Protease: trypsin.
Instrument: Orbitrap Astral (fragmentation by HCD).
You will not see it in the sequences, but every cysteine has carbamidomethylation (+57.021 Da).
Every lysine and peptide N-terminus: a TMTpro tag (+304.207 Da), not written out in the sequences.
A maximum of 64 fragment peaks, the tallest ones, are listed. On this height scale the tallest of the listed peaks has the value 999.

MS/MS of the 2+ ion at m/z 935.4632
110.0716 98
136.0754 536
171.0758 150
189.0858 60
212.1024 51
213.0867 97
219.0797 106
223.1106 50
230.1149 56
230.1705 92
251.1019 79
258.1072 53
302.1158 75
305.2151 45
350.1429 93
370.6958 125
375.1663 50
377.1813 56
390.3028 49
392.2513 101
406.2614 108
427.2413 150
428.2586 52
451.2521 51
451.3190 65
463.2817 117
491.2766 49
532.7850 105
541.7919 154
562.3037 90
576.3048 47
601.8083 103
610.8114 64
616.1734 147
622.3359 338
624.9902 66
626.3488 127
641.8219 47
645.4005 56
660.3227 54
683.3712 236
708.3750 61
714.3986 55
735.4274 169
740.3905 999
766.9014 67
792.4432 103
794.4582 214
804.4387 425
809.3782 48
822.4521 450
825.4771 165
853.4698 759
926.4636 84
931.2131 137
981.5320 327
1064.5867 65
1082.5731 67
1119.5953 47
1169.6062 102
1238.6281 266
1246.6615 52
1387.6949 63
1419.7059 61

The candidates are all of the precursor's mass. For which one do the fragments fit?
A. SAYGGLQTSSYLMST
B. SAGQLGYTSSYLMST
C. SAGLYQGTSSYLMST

Answer: A

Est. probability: 0.99
Annotation:
| m/z | ion |
|---|---|
| 392.2513 | b(1) +S |
| 463.2817 | b(2) +A |
| 626.3488 | b(3) +Y |
| 683.3712 | b(4) +G |
| 740.3905 | b(5) +G |
| 853.4698 | b(6) +L |
| 981.5320 | b(7) +Q |
| 1082.5731 | b(8) +T |
| 1169.6062 | b(9) +S |
| 1419.7059 | b(11) +SY |
| 189.0858 | y(2)-H2O |
| 1064.5867 | b(8)-H2O |
| 1238.6281 | b(10)-H2O |
| 825.4771 | a(6) |
| 926.4636 | parent-H2O^2+ |
| 212.1024 | QT-H2O internal |
| 219.0797 | MS internal |
| 230.1149 | QT internal |
| 251.1019 | SY internal |
| 136.0754 | imm. Y |
| 305.2151 | cleaved tag |